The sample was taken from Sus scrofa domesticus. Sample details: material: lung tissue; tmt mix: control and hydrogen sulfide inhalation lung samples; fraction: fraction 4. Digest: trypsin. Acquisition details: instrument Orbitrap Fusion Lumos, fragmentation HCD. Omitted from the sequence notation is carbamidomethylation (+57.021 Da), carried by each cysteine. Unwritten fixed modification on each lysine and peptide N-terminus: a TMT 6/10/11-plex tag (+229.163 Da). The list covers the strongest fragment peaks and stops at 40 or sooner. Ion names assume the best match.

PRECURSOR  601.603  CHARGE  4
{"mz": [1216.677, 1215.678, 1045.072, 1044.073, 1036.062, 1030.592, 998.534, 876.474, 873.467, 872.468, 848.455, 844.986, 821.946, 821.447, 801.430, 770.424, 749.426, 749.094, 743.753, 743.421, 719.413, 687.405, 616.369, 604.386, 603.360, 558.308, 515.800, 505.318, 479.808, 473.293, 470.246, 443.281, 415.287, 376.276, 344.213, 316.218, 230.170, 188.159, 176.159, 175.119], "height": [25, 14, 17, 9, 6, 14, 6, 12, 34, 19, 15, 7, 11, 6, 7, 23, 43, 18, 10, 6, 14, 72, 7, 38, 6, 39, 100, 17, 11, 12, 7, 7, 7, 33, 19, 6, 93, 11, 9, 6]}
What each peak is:
b5++: 515.80
whole tag: 230.17
y8++: 687.41
b3: 558.31
y3: 604.39
y1: 376.28
internal PAKED: 770.42
b1: 344.21
y2: 505.32
y5: 848.46
y4: 719.41
b5: 1030.59
internal DK: 473.29
b2: 443.28
a2: 415.29
y6++: 603.36
a1: 316.22
Leading candidate: NVDKDPAKEDVEK - near certain, 99%
Chemical formula: C94[13C]16H183N21[15N]4O33 | Theoretical neutral mass: 2402.3828 Da | Share of listed intensity explained: 63% | Cleavages seen: 10 of 12 | Measured neutral mass: 2402.383 Da | Residues whose order the peaks leave open: K4-D5, P6-A7